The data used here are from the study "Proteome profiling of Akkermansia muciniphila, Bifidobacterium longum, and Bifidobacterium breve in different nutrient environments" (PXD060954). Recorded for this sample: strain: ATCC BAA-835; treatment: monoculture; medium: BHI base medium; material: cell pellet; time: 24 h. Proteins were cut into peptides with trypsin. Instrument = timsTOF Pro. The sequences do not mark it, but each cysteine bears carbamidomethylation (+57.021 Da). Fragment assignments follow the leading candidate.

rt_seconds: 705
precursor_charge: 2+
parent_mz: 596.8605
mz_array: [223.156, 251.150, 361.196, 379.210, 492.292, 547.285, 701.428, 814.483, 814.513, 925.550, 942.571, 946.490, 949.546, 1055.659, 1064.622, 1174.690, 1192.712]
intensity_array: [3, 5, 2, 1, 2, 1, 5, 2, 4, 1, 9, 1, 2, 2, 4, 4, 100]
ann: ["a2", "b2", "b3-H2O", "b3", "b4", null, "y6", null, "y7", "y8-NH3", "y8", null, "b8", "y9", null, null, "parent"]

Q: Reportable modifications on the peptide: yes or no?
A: None to report.

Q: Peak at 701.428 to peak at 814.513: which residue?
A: Gap 113.085: leucine or isoleucine (L/I), residue mass 113.084.

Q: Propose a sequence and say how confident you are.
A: HIQLTLSRPK (secure, 99%)

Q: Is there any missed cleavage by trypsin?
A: None were missed.

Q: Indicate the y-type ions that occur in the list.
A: y6, y7, y8 and y9.

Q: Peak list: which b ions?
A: b2, b3, b4 and b8.